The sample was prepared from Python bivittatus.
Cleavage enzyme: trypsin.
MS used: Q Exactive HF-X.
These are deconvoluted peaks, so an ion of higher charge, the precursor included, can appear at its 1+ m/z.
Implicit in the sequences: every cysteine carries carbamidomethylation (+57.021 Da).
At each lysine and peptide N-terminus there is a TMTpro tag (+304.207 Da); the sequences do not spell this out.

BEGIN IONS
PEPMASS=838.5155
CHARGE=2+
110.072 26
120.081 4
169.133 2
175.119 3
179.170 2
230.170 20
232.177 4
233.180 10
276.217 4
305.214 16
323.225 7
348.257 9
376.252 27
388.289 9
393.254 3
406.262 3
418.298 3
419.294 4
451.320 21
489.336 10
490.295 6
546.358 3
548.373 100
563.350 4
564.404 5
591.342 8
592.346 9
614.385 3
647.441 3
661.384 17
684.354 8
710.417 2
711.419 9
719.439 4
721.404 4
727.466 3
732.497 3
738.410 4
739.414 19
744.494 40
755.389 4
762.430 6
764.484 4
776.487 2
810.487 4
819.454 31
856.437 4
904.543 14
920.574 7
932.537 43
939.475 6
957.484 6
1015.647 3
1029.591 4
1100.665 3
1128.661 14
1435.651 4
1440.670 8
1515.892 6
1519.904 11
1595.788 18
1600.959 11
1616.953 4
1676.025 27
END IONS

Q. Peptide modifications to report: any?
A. No.

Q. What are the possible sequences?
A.
1. ALGDTGIPVPK [99%]

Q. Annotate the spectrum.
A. [(305.214, "whole tag"), (348.257, "a1"), (376.252, "b1"), (451.320, "y1"), (489.336, "b2"), (546.358, "b3"), (548.373, "y2"), (647.441, "y3"), (661.384, "b4"), (727.466, "y4-NH3"), (744.494, "y4"), (762.430, "b5"), (819.454, "b6"), (904.543, "a7"), (932.537, "b7"), (1015.647, "y7"), (1029.591, "b8"), (1100.665, "a9"), (1128.661, "b9"), (1676.025, "precursor")]

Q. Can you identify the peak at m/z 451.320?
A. The ion at m/z 451.320 is y1, corresponding to the last residue (K), charge 1+.

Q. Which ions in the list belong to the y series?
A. y1, y2, y3, y4 and y7.